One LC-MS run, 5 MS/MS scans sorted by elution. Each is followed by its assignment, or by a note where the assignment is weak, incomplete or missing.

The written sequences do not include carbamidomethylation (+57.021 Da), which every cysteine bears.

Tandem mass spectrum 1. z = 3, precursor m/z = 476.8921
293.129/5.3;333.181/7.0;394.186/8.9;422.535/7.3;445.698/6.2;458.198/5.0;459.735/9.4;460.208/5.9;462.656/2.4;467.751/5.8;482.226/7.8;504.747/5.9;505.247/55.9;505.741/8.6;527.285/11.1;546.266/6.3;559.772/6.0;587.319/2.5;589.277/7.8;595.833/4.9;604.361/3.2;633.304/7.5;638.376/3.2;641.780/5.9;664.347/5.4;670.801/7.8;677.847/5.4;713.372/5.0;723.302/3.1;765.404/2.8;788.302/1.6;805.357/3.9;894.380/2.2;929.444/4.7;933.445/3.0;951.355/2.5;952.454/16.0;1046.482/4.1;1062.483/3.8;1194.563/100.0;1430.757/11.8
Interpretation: YAWGGETHHSVGK
Assignment confidence: 99%
Other contenders: n/a
Calculated monoisotopic mass: 1427.6582 Da
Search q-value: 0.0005
Stretches of unproven order: G4-E6, H9-G12
Annotation:
527.29 → y5
664.35 → y6 +H
765.40 → y7 +T
504.75 → y10++ +GGE
1194.56 → y11 +W
633.30 → y12++ +A
422.54 → y12+++
641.78 → b12++
933.45 → y9-H2O
589.28 → y11-NH3++

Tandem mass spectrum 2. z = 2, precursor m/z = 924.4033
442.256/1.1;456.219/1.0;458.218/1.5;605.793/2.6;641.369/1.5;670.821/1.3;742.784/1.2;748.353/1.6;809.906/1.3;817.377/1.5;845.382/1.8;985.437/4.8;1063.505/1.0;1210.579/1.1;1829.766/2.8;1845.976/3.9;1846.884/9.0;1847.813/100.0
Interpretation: SEYEEPKPEYGSGYGR
Assignment confidence: 60%
Other contenders: n/a
Annotation:
985.44 → y9
1210.58 → y11 +PK
605.79 → y11++
845.38 → b7-H2O
1847.81 → parent

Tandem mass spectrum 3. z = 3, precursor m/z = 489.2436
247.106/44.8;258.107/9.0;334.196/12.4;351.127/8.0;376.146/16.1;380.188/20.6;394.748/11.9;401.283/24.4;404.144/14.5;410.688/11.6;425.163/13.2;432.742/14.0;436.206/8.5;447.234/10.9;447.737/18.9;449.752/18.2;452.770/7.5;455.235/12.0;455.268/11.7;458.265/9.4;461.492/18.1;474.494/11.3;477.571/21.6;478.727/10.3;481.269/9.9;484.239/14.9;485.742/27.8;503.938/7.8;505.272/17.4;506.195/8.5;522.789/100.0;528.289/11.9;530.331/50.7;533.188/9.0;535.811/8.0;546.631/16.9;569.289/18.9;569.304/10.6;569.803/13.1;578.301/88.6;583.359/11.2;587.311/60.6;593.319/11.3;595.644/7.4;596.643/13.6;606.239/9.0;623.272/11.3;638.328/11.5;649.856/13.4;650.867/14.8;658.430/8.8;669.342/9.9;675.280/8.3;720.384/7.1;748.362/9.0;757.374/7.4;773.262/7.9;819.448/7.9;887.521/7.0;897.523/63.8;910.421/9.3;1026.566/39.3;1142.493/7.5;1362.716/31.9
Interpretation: EYEEQEKELIR
Assignment confidence: 99%
Other contenders: n/a
Calculated monoisotopic mass: 1464.7096 Da
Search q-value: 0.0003
Stretches of unproven order: E1-Y2, Q5-E6, L9-R11
Annotation:
401.28 → y3 +LIR
530.33 → y4 +E
658.43 → y5 +K
458.27 → y7++ +QE
522.79 → y8++ +E
587.31 → y9++ +E
897.52 → y7-H2O
449.75 → y7-NH3++
1026.57 → y8-H2O
578.30 → y9-H2O++
404.14 → b3-H2O
533.19 → b4-H2O
258.11 → EQ internal

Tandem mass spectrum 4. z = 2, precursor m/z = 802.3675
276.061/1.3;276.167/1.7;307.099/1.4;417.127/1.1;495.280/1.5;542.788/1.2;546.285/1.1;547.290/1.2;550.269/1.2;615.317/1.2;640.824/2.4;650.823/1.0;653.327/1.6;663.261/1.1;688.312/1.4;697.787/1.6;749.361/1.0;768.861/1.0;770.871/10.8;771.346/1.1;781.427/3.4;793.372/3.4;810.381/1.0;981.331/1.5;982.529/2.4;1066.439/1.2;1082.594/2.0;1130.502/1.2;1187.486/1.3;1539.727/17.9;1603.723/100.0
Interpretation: SGDDM(ox)TSLKDYVTR
Assignment confidence: 90%
Other contenders: n/a
Calculated monoisotopic mass: 1602.7196 Da
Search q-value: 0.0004
Stretches of unproven order: S1-D4, T6-L8, Y11-V12, T13-R14
Annotation:
276.17 → y2 +TR
653.33 → y5 +DYV
781.43 → y6 +K
1082.59 → y9 +TSL
615.32 → y10++ +M(ox)
1066.44 → b10
793.37 → parent-H2O++

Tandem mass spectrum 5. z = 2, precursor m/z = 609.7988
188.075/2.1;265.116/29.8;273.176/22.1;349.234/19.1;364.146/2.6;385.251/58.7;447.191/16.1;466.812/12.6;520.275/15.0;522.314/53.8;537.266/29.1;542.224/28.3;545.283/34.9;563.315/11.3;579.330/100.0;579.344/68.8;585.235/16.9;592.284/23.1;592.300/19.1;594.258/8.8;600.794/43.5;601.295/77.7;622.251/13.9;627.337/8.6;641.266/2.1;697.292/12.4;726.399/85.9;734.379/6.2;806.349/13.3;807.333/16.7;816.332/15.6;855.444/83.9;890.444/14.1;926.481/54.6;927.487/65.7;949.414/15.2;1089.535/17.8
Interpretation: EYAEFGHLPR
Assignment confidence: 99%
Other contenders: n/a
Calculated monoisotopic mass: 1217.5829 Da
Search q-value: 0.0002
Stretches of unproven order: L8-R10
Annotation:
385.25 → y3 +LPR
522.31 → y4 +H
579.33 → y5 +G
726.40 → y6 +F
855.44 → y7 +E
926.48 → y8 +A
1089.54 → y9 +Y
545.28 → y9++
364.15 → b3 +EYA
697.29 → b6 +EFG
622.25 → b5-H2O
816.33 → b7-H2O
265.12 → a2
600.79 → parent-H2O++
601.30 → parent-NH3++

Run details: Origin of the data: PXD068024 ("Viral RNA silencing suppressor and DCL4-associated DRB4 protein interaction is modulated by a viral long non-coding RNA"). The sample is from Nicotiana benthamiana. Agroinfiltrated leaves; biotin 200 µM for 6 h; RIPA lysis, desalting, streptavidin bead enrichment, on-bead trypsin digestion; nanoElute 2 with timsTOF Pro 2, DDA. Anti-Flag immunoprecipitation runs on Q Exactive Plus. Sample details: material: leaf; treatment: TurboID-EYFP-p14 (bait); extract: streptavidin enrichment of biotinylated proteins; dose: 200 µM biotin; time: 40 h post-infiltration plus 6 h biotin; method: timsTOF Pro 2, DDA. Enzymatic digestion was performed using trypsin.